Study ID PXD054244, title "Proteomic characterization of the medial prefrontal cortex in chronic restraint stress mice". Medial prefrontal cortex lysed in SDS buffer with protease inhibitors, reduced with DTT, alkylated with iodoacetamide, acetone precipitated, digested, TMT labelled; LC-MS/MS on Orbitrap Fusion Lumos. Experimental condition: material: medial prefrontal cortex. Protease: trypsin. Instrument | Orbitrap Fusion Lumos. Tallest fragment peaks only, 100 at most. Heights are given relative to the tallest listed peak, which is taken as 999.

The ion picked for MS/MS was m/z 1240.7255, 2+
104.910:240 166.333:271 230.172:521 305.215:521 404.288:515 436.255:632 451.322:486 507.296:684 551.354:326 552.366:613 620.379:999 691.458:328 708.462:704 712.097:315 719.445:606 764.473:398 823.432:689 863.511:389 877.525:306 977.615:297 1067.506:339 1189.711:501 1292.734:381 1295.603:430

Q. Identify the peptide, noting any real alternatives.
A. (tmtpro)-MALVSGISLDPEAAIGVTK(tmtpro)
Confidence in the match: very strong, 99%
Alternative assignments: n/a

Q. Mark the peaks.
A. 451.322 = y_1+ | 552.366 = y_2+ | 708.462 = y_4+ | 1189.711 = y_9+ | 436.255 = b_1+ | 507.296 = b_2+ | 620.379 = b_3+ | 719.445 = b_4+ | 863.511 = b_6+ | 305.215 = cleaved tag